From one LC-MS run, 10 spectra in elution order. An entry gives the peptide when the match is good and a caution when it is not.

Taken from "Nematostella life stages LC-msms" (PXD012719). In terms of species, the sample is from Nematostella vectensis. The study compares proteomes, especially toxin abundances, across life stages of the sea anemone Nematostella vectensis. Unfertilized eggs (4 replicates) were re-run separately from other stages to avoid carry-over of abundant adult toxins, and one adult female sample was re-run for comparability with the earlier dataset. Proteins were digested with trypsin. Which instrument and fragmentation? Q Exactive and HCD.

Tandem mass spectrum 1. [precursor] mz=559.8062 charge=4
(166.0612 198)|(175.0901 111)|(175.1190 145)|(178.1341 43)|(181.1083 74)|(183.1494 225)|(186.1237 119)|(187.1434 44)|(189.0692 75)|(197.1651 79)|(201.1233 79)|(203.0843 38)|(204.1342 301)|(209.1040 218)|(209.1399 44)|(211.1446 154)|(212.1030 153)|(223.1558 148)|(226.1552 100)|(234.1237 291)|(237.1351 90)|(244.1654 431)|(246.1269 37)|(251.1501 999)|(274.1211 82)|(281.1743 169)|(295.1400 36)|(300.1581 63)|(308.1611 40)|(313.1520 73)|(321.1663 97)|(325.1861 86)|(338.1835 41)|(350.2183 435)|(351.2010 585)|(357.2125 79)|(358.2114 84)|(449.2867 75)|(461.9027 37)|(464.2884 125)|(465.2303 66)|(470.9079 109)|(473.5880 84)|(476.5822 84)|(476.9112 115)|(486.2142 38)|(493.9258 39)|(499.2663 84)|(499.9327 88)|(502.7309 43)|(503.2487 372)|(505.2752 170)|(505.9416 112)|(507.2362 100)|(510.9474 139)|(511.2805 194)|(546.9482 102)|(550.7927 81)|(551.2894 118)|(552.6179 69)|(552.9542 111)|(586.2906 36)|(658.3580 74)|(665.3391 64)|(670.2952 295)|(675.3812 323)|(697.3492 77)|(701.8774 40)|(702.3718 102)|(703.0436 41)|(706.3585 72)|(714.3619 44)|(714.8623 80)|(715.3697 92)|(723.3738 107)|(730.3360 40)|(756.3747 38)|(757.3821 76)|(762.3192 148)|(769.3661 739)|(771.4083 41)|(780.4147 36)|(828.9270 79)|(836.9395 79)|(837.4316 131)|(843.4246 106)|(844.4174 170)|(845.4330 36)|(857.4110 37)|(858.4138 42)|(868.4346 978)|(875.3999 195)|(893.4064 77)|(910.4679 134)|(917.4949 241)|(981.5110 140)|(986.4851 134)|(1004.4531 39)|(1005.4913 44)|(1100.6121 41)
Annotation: 351.2010 -> y3 | 503.2487 -> b8^2 | 675.3812 -> y6 | 204.1342 -> y2 | 281.1743 -> y5^2 | 464.2884 -> y4 | 186.1237 -> y2-18 | 723.3738 -> b12^2 | 702.3718 -> y18^3 | 715.3697 -> b12-17^2 iso1 | 714.8623 -> b12-17^2 | 357.2125 -> b3 | 836.9395 -> b14^2 | 697.3492 -> b6-17 | 658.3580 -> y6-17 | 1005.4913 -> b8 | 714.3619 -> b12-18^2 | 771.4083 -> b13-17^2 | 1100.6121 -> y10
Likeliest peptide: KLDNKDQYKPNTLNPIFGK at M+3
Certainty: confident, 98%
Could also be: -
Explained intensity: 21%; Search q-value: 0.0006; Taxon: Nematostella vectensis; Neutral mass: 2235.196 Da (M+3 peak)

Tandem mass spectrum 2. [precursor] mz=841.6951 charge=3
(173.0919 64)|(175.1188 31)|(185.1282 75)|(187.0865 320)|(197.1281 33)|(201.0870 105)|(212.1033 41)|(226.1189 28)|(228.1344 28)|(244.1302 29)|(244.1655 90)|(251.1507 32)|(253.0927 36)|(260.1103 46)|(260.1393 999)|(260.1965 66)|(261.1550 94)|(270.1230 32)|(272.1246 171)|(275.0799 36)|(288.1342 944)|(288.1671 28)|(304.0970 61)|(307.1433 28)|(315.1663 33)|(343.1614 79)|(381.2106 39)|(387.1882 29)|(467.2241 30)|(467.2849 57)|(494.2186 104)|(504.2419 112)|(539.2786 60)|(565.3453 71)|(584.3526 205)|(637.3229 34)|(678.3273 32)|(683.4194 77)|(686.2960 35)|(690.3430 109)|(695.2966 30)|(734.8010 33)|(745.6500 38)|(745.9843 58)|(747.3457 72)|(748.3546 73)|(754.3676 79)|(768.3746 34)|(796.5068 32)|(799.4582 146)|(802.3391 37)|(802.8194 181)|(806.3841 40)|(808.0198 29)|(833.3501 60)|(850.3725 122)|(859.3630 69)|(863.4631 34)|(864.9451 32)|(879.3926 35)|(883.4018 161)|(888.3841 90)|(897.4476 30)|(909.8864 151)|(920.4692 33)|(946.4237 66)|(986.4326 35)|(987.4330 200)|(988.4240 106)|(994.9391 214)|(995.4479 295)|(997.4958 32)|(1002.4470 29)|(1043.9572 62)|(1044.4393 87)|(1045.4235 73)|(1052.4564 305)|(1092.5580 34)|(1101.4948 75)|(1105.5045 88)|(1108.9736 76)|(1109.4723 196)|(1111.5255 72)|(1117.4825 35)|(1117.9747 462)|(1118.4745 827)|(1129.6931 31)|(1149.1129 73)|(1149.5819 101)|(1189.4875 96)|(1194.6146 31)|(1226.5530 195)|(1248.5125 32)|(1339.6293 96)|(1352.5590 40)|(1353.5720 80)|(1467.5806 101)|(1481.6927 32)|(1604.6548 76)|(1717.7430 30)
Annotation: 260.1393 -> a2 | 288.1342 -> b2 | 1118.4745 -> y19^2 iso1 | 1117.9747 -> y19^2 | 187.0865 -> y3-17^2 | 1052.4564 -> y18^2 | 995.4479 -> y17^2 iso1 | 994.9391 -> y17^2 | 987.4330 -> y8 | 1109.4723 -> y19-17^2 | 802.8194 -> y13^2 | 909.8864 -> y15^2 | 850.3725 -> y7 | 504.2419 -> y4 | 690.3430 -> y6 | 494.2186 -> y8^2 | 1467.5806 -> y12 | 1189.4875 -> y10 | 261.1550 -> y2 | 1353.5720 -> y11 iso1 | 343.1614 -> int VNE | 1108.9736 -> y19-18^2 | 1604.6548 -> y13 | 859.3630 -> y14^2 | 304.0970 -> int MDG | 833.3501 -> y7-17 | 745.9843 -> y19^3 iso1 | 1352.5590 -> y11 | 745.6500 -> y19^3 | 253.0927 -> int HD | 986.4326 -> y17-17^2 | 686.2960 -> b6-18 | 270.1230 -> b2-18 | 251.1507 -> int LH | 1717.7430 -> y14 | 467.2241 -> int TLHD | 244.1302 -> y2-17 | 387.1882 -> int DGLT
Likeliest peptide: TWMDGLTLHDYSDHC[Carbamidomethyl]SVNENK at M+1
Certainty: confident, 99%
Could also be: -
Explained intensity: 64%; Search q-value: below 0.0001; Taxon: Nematostella vectensis; Neutral mass: 2522.063 Da (M+1 peak)

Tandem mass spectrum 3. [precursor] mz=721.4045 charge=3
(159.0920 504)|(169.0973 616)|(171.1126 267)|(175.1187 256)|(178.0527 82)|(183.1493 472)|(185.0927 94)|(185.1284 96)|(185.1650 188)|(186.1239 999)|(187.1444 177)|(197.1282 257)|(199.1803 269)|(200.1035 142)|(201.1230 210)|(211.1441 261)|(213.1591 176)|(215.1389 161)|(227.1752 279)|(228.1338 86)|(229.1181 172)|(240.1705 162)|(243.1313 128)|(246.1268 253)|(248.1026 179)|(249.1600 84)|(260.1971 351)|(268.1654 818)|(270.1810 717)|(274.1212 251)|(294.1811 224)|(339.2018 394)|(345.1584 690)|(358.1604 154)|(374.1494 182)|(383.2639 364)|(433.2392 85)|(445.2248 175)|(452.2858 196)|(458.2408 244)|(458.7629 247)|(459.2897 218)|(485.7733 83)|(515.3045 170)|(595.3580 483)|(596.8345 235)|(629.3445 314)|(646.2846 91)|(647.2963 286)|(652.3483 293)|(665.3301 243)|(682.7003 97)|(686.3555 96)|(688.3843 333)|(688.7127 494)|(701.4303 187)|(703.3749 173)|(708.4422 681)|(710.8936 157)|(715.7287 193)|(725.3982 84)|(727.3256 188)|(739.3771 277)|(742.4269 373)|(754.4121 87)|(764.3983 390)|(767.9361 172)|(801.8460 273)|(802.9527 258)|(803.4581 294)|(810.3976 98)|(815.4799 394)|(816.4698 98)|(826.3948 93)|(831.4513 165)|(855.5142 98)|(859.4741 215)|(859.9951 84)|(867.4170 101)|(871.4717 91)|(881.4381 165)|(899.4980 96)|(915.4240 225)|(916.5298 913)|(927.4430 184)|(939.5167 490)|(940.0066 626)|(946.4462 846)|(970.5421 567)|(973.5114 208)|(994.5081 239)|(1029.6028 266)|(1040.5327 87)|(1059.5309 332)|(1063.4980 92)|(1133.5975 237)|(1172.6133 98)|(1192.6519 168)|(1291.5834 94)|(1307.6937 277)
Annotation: 916.5298 -> y8 | 268.1654 -> b2-17 | 345.1584 -> int C[Carbamidomethyl]LA | 970.5421 -> b8 | 688.7127 -> y17^3 iso1 | 939.5167 -> y16^2 | 815.4799 -> y7 | 742.4269 -> b6 | 260.1971 -> y2 | 688.3843 -> y17^3 | 629.3445 -> b5 | 803.4581 -> y14^2 iso1 | 1307.6937 -> y11 | 1029.6028 -> y9 | 802.9527 -> y14^2 | 458.7629 -> y8^2 | 458.2408 -> int C[Carbamidomethyl]LAL | 1133.5975 -> b9 | 596.8345 -> y10^2 | 459.2897 -> y4 | 715.7287 -> prec-17^3 | 701.4303 -> y6 | 445.2248 -> b3 | 515.3045 -> y9^2 | 1192.6519 -> y10 | 710.8936 -> y12^2 | 855.5142 -> b7 | 899.4980 -> y8-17 | 725.3982 -> b6-17 | 485.7733 -> b8^2
Likeliest peptide: VK[Carbamidomethyl]C[Carbamidomethyl]LALLDYLTNNKAQLK
Certainty: likely, 65%
Could also be: [Carbamidomethyl]-VKC[Carbamidomethyl]LALLDYLTNNKAQLK, unlikely, 5%
The doubt is over which residue is modified.
Neutral mass: 2161.192 Da

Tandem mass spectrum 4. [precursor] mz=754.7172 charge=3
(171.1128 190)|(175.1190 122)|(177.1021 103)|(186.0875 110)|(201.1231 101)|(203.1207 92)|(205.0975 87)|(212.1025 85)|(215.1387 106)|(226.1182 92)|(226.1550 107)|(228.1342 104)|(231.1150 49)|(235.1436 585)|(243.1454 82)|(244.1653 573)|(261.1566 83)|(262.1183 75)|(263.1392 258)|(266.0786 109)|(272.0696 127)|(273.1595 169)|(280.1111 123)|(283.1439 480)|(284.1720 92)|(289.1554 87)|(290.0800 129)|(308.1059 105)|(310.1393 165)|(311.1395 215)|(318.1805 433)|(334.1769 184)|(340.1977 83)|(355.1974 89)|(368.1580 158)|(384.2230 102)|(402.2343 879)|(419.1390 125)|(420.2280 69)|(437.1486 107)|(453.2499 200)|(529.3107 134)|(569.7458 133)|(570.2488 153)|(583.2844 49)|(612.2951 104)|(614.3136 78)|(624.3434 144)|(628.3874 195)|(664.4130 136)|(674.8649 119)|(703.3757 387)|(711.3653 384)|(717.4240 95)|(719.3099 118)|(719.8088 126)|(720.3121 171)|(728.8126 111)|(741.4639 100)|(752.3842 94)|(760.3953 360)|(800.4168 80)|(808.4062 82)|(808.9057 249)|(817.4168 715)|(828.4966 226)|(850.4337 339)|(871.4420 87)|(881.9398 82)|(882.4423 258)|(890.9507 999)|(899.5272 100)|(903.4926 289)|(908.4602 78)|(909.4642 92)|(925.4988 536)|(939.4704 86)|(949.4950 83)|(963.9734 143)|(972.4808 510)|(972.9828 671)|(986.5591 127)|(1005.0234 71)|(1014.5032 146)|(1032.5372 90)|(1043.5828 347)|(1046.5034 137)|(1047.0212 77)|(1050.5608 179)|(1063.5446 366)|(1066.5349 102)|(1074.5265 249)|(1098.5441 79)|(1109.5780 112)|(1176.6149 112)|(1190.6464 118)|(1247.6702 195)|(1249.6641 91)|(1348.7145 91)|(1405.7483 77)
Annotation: 890.9507 -> y17^2 | 817.4168 -> y16^2 | 972.9828 -> y18^2 iso1 | 244.1653 -> y2 | 972.4808 -> y18^2 | 318.1805 -> b3 | 703.3757 -> y14^2 | 760.3953 -> y15^2 | 1043.5828 -> y10 | 882.4423 -> y17-17^2 | 808.9057 -> y16-17^2 | 1074.5265 -> y20^2 | 828.4966 -> y7 | 1247.6702 -> y12 | 171.1128 -> b2 | 368.1580 -> int GFY | 624.3434 -> y12^2 | 963.9734 -> y18-17^2 | 529.3107 -> y4 | 986.5591 -> y9 | 674.8649 -> y13^2 | 1190.6464 -> y11 | 226.1550 -> y2-18 | 741.4639 -> y6 | 899.5272 -> y8 | 1348.7145 -> y13 | 355.1974 -> y3-18 | 808.4062 -> y16-18^2 | 881.9398 -> y17-18^2 | 1405.7483 -> y14 | 262.1183 -> int GFG
Likeliest peptide: LGFYFNNGTGFGSASIVREPK at M+1
Certainty: confident, 99%
Could also be: -
Explained intensity: 43%; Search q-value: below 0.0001; Taxon: Nematostella vectensis; Neutral mass: 2261.130 Da (M+1 peak)

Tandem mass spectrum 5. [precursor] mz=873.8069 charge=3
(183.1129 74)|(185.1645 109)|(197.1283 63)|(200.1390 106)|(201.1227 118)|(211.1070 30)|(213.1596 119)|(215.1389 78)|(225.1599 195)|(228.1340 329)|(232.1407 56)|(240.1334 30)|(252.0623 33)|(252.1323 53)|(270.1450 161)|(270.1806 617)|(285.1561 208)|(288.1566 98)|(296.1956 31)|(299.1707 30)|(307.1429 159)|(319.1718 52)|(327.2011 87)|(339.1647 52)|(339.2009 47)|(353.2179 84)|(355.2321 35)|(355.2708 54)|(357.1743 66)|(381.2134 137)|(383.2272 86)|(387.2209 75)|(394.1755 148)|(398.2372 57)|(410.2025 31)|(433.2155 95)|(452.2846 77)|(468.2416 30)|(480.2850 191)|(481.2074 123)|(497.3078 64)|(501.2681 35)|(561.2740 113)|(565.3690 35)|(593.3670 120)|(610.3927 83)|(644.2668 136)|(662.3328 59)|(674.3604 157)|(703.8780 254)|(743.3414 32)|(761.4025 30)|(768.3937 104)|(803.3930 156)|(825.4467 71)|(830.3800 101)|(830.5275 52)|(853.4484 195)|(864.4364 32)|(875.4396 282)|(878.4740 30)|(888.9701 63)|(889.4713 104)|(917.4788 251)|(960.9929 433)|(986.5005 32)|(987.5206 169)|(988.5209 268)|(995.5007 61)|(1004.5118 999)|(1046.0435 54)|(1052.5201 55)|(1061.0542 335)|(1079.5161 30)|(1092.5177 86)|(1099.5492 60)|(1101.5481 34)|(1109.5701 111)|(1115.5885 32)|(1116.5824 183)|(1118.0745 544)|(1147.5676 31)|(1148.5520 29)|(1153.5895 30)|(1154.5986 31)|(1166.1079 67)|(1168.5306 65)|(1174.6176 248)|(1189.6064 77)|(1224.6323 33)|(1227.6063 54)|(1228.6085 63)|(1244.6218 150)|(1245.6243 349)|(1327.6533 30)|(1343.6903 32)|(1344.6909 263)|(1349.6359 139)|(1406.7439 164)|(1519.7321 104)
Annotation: 1004.5118 -> y19^2 | 270.1806 -> b3 | 1118.0745 -> y21^2 | 960.9929 -> y18^2 | 1061.0542 -> y20^2 | 228.1340 -> int LN | 703.8780 -> y12^2 | 917.4788 -> y17^2 | 1174.6176 -> y22^2 | 853.4484 -> y15^2 | 480.2850 -> b5-17 | 1406.7439 -> y12 | 270.1450 -> int LSS-18 | 307.1429 -> y2 | 394.1755 -> y3 | 644.2668 -> y5 | 481.2074 -> y4 | 593.3670 -> b6-17 | 213.1596 -> int LV | 201.1227 -> int LS | 1109.5701 -> y21-17^2 | 185.1645 -> int LV-28 | 200.1390 -> int LN-28 | 889.4713 -> y16^2 iso1 | 768.3937 -> y13^2 | 288.1566 -> int LSS | 327.2011 -> int VLN | 610.3927 -> b6 | 183.1129 -> int LS-18 | 1166.1079 -> y22-17^2 | 497.3078 -> b5 | 888.9701 -> y16^2 | 995.5007 -> y19-18^2 | 743.3414 -> y6 | 1154.5986 -> y10 iso1 | 299.1707 -> int GAGL | 1153.5895 -> y10
Likeliest peptide: GLVLNLSSGAGLEPRPLLSVYSSC[Carbamidomethyl]K at M+2
Certainty: confident, 99%
Could also be: -
Explained intensity: 56%; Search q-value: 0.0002; Taxon: Nematostella vectensis; Neutral mass: 2618.399 Da (M+2 peak)

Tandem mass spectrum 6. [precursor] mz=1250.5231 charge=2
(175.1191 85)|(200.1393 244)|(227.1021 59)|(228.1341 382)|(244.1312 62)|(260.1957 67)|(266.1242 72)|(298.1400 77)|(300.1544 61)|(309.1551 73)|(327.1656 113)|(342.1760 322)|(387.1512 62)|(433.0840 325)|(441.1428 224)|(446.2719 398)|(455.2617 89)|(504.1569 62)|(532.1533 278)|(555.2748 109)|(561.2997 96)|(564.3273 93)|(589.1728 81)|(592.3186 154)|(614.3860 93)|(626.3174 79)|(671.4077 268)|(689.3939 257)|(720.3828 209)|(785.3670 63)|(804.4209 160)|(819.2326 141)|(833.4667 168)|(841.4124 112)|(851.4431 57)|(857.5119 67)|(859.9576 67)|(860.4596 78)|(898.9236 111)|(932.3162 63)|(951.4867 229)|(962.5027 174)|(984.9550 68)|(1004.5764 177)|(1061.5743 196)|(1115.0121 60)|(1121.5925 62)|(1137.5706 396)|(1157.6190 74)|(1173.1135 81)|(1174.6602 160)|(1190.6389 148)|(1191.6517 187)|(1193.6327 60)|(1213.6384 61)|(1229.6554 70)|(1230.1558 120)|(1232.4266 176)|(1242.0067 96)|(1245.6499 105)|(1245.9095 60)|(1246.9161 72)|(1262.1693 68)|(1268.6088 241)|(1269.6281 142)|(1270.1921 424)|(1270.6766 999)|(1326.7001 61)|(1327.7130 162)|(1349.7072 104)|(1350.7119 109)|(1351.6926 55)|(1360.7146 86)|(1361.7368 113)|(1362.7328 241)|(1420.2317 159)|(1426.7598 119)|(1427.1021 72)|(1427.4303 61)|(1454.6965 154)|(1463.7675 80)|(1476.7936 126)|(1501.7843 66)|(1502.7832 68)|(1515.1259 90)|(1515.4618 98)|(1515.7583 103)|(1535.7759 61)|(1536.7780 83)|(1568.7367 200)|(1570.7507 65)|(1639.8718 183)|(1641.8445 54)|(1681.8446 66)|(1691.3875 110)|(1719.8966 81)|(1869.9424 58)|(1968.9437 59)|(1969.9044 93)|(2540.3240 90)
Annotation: 446.2719 -> y4 | 1137.5706 -> y9 | 433.0840 -> b3 | 532.1533 -> b4 | 689.3939 -> y6 | 1268.6088 -> y10 | 951.4867 -> y8 | 1568.7367 -> y12 | 1232.4266 -> b10 | 804.4209 -> y7 | 1454.6965 -> y11 | 819.2326 -> b7 | 841.4124 -> y13^2 | 898.9236 -> y14^2 | 1242.0067 -> prec-17^2 | 561.2997 -> y5 | 175.1191 -> y1 | 589.1728 -> b5 | 984.9550 -> y16^2 | 932.3162 -> b8 | 387.1512 -> int VGDD | 504.1569 -> a4
Likeliest peptide: C[Pyro-carbamidomethyl]EC[Carbamidomethyl]VGDDINWMWFDKDGTLR
Certainty: likely, 75%
Could also be: -
Neutral mass: 2499.032 Da

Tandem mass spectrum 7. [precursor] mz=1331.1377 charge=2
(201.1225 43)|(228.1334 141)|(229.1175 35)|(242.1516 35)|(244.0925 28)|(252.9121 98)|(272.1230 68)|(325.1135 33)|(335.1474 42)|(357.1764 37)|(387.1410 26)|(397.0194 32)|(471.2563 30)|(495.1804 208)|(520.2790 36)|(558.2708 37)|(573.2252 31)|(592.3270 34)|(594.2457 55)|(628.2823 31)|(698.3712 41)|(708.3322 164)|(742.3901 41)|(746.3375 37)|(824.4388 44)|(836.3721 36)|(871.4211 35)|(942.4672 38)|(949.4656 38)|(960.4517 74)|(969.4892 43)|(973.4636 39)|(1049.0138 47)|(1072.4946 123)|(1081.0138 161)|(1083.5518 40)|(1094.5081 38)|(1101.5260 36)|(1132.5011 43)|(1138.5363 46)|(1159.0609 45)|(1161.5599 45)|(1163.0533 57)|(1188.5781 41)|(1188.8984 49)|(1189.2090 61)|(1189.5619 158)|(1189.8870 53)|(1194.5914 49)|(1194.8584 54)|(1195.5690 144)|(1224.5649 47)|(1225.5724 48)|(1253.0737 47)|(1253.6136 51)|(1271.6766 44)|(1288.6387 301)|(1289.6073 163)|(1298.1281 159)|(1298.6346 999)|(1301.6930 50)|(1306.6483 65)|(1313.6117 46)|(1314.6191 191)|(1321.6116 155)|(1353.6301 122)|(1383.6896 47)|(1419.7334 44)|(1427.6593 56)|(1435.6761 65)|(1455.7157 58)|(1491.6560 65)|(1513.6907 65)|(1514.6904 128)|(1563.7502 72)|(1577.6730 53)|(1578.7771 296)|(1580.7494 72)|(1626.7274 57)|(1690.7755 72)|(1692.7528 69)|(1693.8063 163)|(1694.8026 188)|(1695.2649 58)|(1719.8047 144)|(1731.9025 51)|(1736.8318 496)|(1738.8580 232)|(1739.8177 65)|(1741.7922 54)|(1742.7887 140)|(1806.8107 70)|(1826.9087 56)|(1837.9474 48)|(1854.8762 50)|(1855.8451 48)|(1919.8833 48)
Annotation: 1298.6346 -> prec-64^2 iso1 | 1288.6387 -> b12-18 | 495.1804 -> y3 | 1298.1281 -> prec-64^2 | 1321.6116 -> prec-17^2 | 1742.7887 -> y14-64 iso1 | 1514.6904 -> y12-64 iso1 | 1563.7502 -> b14 | 1690.7755 -> y13 | 272.1230 -> b3 | 1306.6483 -> b12 | 1513.6907 -> y12-64 | 1163.0533 -> b20^2 | 594.2457 -> y4 | 1741.7922 -> y14-64 | 1577.6730 -> y12 | 1854.8762 -> y15-64 | 1194.5914 -> y19^2 | 1225.5724 -> y9 iso1 | 1224.5649 -> y9 | 969.4892 -> b9 | 335.1474 -> y2 | 836.3721 -> y6 | 628.2823 -> b6
Likeliest peptide: GVDLDQLLDLSHEQLM[Oxidation]ELVC[Carbamidomethyl]C[Carbamidomethyl]R at M+2
Certainty: confident, 99%
Could also be: -
Explained intensity: 35%; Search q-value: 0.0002; Taxon: Nematostella vectensis; Neutral mass: 2660.261 Da (M+2 peak)

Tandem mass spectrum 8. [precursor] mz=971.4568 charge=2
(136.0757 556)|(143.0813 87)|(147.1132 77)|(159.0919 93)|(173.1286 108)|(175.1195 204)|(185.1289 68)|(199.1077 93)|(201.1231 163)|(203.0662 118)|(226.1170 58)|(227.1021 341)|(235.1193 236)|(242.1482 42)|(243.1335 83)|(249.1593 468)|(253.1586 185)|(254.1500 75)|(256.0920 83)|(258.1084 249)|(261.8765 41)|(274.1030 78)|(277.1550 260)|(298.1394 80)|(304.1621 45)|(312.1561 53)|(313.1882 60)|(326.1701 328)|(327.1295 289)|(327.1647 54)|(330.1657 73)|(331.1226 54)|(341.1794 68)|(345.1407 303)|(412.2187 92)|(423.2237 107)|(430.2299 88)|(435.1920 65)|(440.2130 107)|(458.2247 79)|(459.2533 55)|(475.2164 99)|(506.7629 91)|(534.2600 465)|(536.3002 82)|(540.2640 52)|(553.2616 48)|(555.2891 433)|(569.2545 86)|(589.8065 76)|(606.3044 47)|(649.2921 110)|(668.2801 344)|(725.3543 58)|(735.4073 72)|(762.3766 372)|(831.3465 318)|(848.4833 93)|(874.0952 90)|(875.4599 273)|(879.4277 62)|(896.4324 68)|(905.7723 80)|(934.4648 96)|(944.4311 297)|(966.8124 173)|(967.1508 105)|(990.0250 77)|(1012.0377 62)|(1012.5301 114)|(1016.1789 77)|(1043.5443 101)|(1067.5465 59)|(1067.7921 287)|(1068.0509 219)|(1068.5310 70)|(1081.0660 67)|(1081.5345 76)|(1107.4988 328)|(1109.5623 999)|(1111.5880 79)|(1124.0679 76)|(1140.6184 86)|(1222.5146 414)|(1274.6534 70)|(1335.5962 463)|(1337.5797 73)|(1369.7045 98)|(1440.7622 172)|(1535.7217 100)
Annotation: 136.0757 -> Imm-Y | 249.1593 -> a2 | 1335.5962 -> y10 | 1222.5146 -> y9 | 668.2801 -> y5 | 1107.4988 -> y8 | 831.3465 -> y6 | 944.4311 -> y7 | 277.1550 -> b2 | 175.1195 -> y1 | 1535.7217 -> y12 | 475.2164 -> b4-18 | 330.1657 -> int LES | 312.1561 -> int LES-18 | 304.1621 -> y2
Likeliest peptide: YLESLLDYLYGFC[Carbamidomethyl]ER at M+1
Certainty: confident, 99%
Could also be: -
Explained intensity: 29%; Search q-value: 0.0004; Taxon: Nematostella vectensis; Neutral mass: 1940.899 Da (M+1 peak)

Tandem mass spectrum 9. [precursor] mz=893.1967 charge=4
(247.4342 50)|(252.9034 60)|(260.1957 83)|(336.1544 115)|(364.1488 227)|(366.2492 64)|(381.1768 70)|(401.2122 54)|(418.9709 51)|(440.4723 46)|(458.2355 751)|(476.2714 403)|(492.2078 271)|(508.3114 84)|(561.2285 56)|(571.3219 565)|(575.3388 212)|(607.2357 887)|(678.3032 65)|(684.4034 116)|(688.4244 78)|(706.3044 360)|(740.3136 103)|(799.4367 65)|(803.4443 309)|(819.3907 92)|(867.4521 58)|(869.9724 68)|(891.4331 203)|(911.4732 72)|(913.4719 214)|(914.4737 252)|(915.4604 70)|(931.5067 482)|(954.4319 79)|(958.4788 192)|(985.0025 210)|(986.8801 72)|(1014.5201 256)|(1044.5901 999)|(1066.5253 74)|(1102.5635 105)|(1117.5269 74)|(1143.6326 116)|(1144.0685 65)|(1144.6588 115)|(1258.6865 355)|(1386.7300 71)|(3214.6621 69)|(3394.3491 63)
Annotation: 458.2355 -> y4 | 571.3219 -> y5 | 1014.5201 -> y9 | 914.4737 -> y8 iso1 | 913.4719 -> y8 | 985.0025 -> b17^2 | 684.4034 -> y6 | 336.1544 -> int YAT | 1066.5253 -> b18^2 | 911.4732 -> b16^2 | 799.4367 -> y7 | 1144.0685 -> b20-17^2 | 366.2492 -> b4-18 | 401.2122 -> y3
Likeliest peptide: AAKLNIAMSFFVDHLYFYATSYTNDILGPER at M+2
Certainty: probable, 90%
Could also be: -
Explained intensity: 30%; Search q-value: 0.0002; Neutral mass: 3568.758 Da (M+2 peak)

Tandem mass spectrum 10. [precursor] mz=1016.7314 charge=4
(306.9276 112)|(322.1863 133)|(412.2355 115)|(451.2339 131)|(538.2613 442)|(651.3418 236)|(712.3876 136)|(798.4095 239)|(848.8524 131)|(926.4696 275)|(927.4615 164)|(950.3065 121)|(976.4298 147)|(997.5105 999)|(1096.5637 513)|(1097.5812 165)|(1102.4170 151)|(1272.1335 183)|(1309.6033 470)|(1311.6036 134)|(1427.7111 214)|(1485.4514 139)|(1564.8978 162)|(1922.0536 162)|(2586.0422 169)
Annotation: 997.5105 -> y8 | 1096.5637 -> y9 | 1309.6033 -> b11 | 538.2613 -> y4 | 926.4696 -> y7 | 798.4095 -> y6 | 651.3418 -> y5 | 322.1863 -> y2 | 451.2339 -> y3
Likeliest peptide: ADLWENC[Carbamidomethyl]HIGLPDGDTEANDSLVLGC[Carbamidomethyl]LVAQFISEFR at M+2
Certainty: probable, 85%
Could also be: ADLWENC[Carbamidomethyl]HIGLPDGDTEAN[Deamidated]DSLVLGC[Carbamidomethyl]LVAQFISEFR at M+1, unlikely, 5%
The extra dalton could be deamidation or an isotope peak.
Explained intensity: 59%; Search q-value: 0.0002; Taxon: Nematostella vectensis; Neutral mass: 4062.896 Da (M+2 peak)